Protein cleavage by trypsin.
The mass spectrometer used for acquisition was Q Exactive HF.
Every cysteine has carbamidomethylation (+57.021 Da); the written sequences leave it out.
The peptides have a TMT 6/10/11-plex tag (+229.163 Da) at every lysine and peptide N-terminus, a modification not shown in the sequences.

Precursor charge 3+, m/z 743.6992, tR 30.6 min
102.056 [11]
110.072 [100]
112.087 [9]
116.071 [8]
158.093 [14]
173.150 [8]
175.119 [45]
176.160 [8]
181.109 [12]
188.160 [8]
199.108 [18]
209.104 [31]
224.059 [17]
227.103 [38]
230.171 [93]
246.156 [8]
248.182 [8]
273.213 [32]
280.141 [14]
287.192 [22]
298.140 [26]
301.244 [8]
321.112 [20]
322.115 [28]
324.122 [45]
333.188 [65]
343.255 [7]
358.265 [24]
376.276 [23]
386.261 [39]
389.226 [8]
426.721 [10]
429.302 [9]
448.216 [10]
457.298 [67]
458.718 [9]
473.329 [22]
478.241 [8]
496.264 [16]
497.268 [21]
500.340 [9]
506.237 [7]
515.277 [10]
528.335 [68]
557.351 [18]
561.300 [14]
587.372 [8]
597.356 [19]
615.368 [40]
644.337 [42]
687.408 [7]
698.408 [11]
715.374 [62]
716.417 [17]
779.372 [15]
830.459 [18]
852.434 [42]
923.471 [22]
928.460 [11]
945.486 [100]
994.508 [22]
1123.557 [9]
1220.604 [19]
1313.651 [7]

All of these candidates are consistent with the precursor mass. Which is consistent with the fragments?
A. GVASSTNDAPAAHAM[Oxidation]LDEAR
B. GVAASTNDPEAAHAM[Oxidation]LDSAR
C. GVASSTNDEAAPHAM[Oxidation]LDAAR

The answer is B. b and y ion matches: 5 for A, 16 for B and 5 for C.

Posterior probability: 99%
Fragment annotation:
102.056,imm E
110.072,imm H
112.087,imm R-NH3
158.093,y1-NH3+
175.119,y1+
181.109,int(AH-CO)
199.108,int(PE-CO)
209.104,int(AH)
227.103,int(PE)
230.171,whole tag
246.156,y2+
280.141,int(AAH)
287.192,b1+
298.140,int(PEA)
333.188,y3+
358.265,a2+
386.261,b2+
426.721,y8-CH4SO++
429.302,a3+
448.216,y4+
457.298,b3+
458.718,y8++
500.340,a4+
506.237,int(PEAAH)
528.335,b4+
561.300,y5+
587.372,a5+
597.356,b5-H2O+
615.368,b5+
644.337,y6-CH4SO+
698.408,b6-H2O+
715.374,y7-CH4SO+
716.417,b6+
779.372,y7+
830.459,b7+
852.434,y8-CH4SO+
923.471,y9-CH4SO+
928.460,b8-NH3+
945.486,b8+
994.508,y10-CH4SO+
1123.557,y11-CH4SO+
1220.604,y12-CH4SO+
1313.651,b12+